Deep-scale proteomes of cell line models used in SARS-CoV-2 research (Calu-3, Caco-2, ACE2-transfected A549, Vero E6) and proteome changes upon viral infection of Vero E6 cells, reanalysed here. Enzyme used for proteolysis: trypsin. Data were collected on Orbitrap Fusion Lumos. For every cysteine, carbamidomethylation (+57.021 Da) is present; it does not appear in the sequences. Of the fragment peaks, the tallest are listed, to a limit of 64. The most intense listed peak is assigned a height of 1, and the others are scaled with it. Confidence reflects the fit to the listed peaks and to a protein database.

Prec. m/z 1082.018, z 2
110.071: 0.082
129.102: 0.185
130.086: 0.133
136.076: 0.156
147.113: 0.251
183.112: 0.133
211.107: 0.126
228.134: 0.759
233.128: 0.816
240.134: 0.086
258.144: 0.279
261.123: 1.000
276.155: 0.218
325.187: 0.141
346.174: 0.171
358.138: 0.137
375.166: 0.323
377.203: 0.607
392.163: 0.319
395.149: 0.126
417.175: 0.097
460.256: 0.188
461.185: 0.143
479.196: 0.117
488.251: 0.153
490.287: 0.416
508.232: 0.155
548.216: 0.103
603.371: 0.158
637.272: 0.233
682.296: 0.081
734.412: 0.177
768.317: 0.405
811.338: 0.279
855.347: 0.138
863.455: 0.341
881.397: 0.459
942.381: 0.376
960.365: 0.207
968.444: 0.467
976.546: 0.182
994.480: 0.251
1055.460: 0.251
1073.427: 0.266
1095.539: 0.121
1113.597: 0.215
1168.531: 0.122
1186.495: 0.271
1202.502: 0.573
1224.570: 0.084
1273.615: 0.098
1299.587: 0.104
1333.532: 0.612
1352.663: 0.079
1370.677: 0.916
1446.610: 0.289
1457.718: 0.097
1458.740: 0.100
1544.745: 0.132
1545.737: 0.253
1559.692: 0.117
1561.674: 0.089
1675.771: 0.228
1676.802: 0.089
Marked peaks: 147.113 y1, 276.155 y2, 377.203 y3, 490.287 y4, 603.371 y5, 734.412 y6, 863.455 y7, 976.546 y8, 1113.597 y9, 1370.677 y11, 1457.718 y12, 1544.745 y13, 1675.771 y14, 228.134 b2, 325.187 b3, 488.251 b4, 129.102 y1-H2O, 130.086 y1-NH3, 258.144 y2-H2O, 1352.663 y11-H2O, 211.107 b2-NH3, 460.256 a4, 375.166 int NPY, 392.163 int PYM, 395.149 int PCH, 479.196 int PYMS, 508.232 int PCHI, 637.272 int PCHIE, 768.317 int PCHIEM, 110.071 H immonium, 136.076 Y immonium
ID: INPYMSSPCHIEMILTEK
Chance of being right: 0.99
PTMs: only the fixed ones
Calculated monoisotopic mass: 2162.0210 Da
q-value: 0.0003